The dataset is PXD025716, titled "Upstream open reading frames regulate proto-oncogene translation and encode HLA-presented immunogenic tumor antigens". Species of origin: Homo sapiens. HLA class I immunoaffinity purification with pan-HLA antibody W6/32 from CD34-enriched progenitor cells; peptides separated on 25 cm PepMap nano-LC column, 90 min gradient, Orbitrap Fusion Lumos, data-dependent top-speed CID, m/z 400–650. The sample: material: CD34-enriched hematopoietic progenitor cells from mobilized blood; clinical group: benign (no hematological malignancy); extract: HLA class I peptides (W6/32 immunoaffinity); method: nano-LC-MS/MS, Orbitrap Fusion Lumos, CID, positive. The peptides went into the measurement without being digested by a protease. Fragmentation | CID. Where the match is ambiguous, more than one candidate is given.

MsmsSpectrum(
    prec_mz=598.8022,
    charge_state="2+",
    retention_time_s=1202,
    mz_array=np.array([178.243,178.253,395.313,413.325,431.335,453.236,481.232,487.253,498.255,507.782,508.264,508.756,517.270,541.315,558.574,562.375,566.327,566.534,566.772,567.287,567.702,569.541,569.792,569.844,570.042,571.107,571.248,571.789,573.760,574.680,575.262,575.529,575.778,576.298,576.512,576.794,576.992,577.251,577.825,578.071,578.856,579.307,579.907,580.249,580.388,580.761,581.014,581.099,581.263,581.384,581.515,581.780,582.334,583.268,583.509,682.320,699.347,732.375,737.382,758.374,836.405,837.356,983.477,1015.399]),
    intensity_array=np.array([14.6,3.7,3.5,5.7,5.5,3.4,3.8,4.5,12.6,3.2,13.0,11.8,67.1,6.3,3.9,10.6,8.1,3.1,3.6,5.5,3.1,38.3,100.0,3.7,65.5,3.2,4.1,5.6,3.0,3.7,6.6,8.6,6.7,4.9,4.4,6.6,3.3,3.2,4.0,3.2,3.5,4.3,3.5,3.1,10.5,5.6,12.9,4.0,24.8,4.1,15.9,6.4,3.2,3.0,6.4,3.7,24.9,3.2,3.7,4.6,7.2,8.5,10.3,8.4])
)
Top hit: GRFHPYTRY
Confidence: 0.90
Modified residues: none
Monoisotopic mass: 1195.5887 Da
Precursor error: +1.0 ppm
Bond coverage: 5 of 8
Protein match: Golgin-45 (BLZF1, Q9H2G9)
Residues: 374-382
Measured neutral mass: 1195.590 Da
Fragment ions: 699.35 is y5 | 508.26 is b8^2 | 498.26 is b4 | 983.48 is y7 | 836.41 is y6 | 758.37 is b6 | 481.23 is b4-NH3 | 682.32 is y5-NH3